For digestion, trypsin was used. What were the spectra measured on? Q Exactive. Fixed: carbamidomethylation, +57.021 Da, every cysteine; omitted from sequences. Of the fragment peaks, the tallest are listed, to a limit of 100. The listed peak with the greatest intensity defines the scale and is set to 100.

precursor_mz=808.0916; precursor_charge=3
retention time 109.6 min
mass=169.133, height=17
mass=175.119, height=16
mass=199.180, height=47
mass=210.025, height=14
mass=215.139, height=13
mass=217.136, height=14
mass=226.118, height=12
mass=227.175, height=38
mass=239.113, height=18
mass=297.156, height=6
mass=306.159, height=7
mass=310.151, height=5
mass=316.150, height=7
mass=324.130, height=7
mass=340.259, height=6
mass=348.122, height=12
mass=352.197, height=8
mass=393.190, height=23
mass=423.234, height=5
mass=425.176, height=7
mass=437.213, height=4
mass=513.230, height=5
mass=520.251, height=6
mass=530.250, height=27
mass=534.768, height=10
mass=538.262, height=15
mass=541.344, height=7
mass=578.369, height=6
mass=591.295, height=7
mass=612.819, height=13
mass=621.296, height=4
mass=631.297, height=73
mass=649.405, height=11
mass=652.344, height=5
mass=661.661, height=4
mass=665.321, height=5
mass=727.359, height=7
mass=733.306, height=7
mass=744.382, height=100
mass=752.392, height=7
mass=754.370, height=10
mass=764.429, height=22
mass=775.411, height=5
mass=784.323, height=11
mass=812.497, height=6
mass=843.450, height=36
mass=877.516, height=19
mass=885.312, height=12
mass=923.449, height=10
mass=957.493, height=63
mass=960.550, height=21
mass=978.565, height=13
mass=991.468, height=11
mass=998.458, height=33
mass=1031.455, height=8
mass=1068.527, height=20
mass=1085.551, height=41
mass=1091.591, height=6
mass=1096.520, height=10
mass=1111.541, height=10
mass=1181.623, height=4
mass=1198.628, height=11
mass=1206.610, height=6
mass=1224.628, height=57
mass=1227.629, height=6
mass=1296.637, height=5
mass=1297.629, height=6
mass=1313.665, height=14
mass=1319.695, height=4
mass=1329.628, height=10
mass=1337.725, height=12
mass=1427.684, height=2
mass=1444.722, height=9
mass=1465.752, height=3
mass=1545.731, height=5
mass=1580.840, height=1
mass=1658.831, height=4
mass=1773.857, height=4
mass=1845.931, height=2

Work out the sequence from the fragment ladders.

Precursor: m/z 808.0916; charge: 3+; neutral mass: 2421.253 Da.

y ions: C-terminus first, starting mass water plus a proton (19.018):
y1 175.119: +156.101 = R
y2 306.159: +131.040 = M
y3 393.190: +87.031 = S
y4 530.250: +137.060 = H
y5 631.297: +101.047 = T
y6 744.382: +113.085 = L/I
y7 843.450: +99.068 = V
y8 957.493: +114.043 = N
y9 1085.551: +128.058 = Q
y10 1198.628: +113.077 = L/I
y11 1313.665: +115.037 = D
y? 1658.831: +345.166 = a stretch of undetermined residues
y? 1773.857: +115.026 = D
Final y -> MH+: 648.40 = a stretch of undetermined residues

b-ion ladder, read starting at the N-terminus, from a single proton (1.007):
b2 227.175: +226.168 = a mass that would fit L/I + L/I
b3 340.259: +113.084 = L/I
b5 578.369: +238.110 = a gap that may be H + T (this step gives no order)
b6 649.405: +71.036 = A
b7 764.429: +115.024 = D
b8 877.516: +113.087 = L/I
b9 978.565: +101.049 = T
b11 1224.628: +246.063 = a gap that may be D + M (this step gives no order)
b12 1337.725: +113.097 = L/I

Given the precursor mass, the b ion at 978.565 and the y ion at 1313.665 break bonds that are 131.04 apart: M

Partial sequence: <gap 226.168>L<gap 238.110>ADLTMDLQNVLTHSMR. Read L as L or I.

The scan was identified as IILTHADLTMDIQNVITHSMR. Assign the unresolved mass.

II weighs 226.168, for the gap of 226.168.
TH weighs 238.107, for the gap of 238.110.
Peptide mass: 2421.251 Da (calculated).

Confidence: almost certain, 99%
Fragment annotation:
* 744.38 = y6
* 631.30 = y5
* 957.49 = y8
* 1224.63 = b11
* 199.18 = a2
* 1085.55 = y9
* 227.18 = b2
* 843.45 = y7
* 530.25 = y4
* 393.19 = y3
* 764.43 = b7
* 960.55 = b9-H2O
* 1068.53 = y9-NH3
* 877.52 = b8
* 239.11 = internal TH
* 175.12 = y1
* 1313.67 = y11
* 215.14 = internal LT
* 978.57 = b9
* 612.82 = b11 2+
* 348.12 = internal TMD
* 1337.73 = b12
* 649.41 = b6
* 1198.63 = y10
* 534.77 = y9-NH3 2+
* 352.20 = internal LTH
* 324.13 = internal HAD
* 316.15 = y5 2+
* 727.36 = y6-NH3
* 425.18 = internal THAD
* 306.16 = y2
* 1091.59 = b10-H2O
* 578.37 = b5
* 340.26 = b3
* 1206.61 = b11-H2O
* 513.23 = y4-NH3
* 423.23 = internal LTHA
* 1296.64 = y11-NH3
* 310.15 = internal THA
* 1773.86 = y15
* 437.21 = internal HADL
* 1658.83 = y14
* 1319.70 = b12-H2O
* 1427.68 = y12-NH3